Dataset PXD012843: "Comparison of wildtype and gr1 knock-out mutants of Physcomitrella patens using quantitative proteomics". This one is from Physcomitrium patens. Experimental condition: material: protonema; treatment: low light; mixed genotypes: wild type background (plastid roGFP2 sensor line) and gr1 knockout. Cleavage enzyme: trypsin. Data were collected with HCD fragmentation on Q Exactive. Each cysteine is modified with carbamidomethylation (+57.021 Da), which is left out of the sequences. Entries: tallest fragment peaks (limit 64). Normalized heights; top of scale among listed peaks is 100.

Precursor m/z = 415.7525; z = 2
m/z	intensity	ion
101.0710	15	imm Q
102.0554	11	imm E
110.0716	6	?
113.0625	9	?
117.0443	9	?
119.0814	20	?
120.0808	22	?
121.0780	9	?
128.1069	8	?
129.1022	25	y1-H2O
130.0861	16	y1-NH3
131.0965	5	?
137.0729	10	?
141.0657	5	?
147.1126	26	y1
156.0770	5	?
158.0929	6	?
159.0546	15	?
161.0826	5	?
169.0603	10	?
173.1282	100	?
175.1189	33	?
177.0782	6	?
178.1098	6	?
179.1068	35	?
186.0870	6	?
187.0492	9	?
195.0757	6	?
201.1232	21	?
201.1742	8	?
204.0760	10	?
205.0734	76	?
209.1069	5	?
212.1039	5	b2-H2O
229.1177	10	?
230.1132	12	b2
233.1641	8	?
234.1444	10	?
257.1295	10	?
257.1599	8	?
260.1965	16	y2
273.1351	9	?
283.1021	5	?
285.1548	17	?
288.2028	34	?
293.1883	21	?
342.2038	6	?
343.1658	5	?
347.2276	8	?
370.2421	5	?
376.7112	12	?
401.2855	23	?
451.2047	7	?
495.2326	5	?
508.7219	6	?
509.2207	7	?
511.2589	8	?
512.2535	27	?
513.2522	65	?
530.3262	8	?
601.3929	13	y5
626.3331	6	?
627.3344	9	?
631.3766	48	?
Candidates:
* TQEVIIK: high, 90%
Modified residues: none; Calculated mass: 829.4909 Da; Error: -0.6 ppm; From protein: Uncharacterized protein (LOC112282634, A0A2K1KKS0); Residues: 407-413; Protein's organism: Physcomitrium patens; Precursor neutral mass: 829.490 Da; Order not fixed by the main ion series: T1-Q2, E3-I5